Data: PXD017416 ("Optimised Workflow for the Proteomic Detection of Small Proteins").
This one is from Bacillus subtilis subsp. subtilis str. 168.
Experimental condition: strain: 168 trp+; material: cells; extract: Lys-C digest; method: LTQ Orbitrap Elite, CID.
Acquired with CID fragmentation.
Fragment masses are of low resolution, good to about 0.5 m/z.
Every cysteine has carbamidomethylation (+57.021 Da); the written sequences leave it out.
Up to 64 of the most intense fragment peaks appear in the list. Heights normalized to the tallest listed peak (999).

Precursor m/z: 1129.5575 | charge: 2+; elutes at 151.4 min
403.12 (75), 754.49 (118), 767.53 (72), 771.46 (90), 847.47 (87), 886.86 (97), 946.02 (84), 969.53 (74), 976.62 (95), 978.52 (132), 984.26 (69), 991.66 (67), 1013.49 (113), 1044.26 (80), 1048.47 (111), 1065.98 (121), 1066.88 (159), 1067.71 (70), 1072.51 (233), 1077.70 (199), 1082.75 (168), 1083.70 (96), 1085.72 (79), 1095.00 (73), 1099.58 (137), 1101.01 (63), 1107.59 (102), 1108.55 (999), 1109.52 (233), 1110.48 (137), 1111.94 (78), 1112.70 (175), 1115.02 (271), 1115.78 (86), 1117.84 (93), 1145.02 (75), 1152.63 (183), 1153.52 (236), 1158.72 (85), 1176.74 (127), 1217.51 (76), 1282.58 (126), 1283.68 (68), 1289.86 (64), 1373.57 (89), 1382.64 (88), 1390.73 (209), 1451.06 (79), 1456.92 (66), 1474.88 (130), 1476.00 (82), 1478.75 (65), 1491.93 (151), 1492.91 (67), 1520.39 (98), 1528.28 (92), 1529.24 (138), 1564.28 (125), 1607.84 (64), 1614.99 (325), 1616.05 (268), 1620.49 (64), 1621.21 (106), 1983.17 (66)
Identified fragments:
847.47	y7
978.52	y8 +M
1077.70	y9 +V
1176.74	y10 +V
1289.86	y11 +I
1614.99	y14 +PDL
969.53	b8
1082.75	b9 +I
1158.72	y10-H2O
984.26	y17-H2O^2
1083.70	b9 iso1
1616.05	y14 iso1
Leading candidate: [Carbamyl]-VMELQPDLIVVMNEENVDK - weak
Measured neutral mass: 2257.100 Da